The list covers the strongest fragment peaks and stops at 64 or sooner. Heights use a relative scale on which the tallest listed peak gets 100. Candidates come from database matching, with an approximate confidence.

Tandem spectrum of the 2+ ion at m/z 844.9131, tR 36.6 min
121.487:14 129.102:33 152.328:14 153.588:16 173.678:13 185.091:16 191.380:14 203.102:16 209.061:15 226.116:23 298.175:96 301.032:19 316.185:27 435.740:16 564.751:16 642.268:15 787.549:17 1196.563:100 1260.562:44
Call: TTILPQAEQNM[Oxidation]EAAR
Match confidence: toss-up
Could also be: none close
Measured neutral mass: 1687.812 Da
Annotation:
121.487 14 ?
129.102 33 ?
152.328 14 ?
153.588 16 ?
173.678 13 ?
185.091 16 b2-H2O
191.380 14 ?
203.102 16 b2
209.061 15 ?
226.116 23 ?
298.175 96 b3-H2O
301.032 19 ?
316.185 27 b3
435.740 16 ?
564.751 16 ?
642.268 15 ?
787.549 17 ?
1196.563 100 y11-CH4SO
1260.562 44 y11

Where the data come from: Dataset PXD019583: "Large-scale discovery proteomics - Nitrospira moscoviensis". This sample is of Nitrospira moscoviensis origin. Protease: trypsin. The data come from Q Exactive.